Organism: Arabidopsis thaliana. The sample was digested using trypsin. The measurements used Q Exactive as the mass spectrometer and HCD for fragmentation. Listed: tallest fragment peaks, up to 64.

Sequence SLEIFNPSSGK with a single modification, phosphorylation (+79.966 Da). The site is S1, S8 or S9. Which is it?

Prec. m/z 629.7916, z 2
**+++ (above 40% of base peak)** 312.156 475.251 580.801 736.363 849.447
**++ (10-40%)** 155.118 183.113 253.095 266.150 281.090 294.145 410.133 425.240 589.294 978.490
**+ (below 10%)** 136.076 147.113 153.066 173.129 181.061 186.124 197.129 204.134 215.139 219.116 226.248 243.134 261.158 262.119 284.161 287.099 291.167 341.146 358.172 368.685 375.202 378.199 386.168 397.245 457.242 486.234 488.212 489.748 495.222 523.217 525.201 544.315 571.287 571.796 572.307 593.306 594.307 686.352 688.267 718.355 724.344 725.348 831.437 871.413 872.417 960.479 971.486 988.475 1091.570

The modified residue is S1: S(+79.97)LEIFNPSSGK. y5 at 475.251, y7 at 736.363 and y8 at 849.447 can be explained by S1 but not by S8. Compatible with y5 at 475.251, y7 at 736.363 and y8 at 849.447: S1. Not compatible: S9.

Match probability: 0.99
Labelled peaks: 147.113 = y1, 183.113 = b2-H3PO4, 186.124 = y2-H2O, 204.134 = y2, 215.139 = LE-CO internal, 243.134 = LE internal, 253.095 = a2, 261.158 = IF internal, 262.119 = FN internal, 281.090 = b2, 291.167 = y3, 312.156 = b3-H3PO4, 368.685 = y7++, 375.202 = IFN internal, 378.199 = y4, 386.168 = NPSS internal, 410.133 = b3, 425.240 = b4-H3PO4, 457.242 = y5-H2O, 475.251 = y5, 489.748 = y9++, 495.222 = a4, 523.217 = b4, 571.287 = y6-H2O, 572.307 = b5-H3PO4, 580.801 = prec-H3PO4++, 589.294 = y6, 686.352 = b6-H3PO4, 718.355 = y7-H2O, 736.363 = y7, 831.437 = y8-H2O, 849.447 = y8, 960.479 = y9-H2O, 978.490 = y9, 1091.570 = y10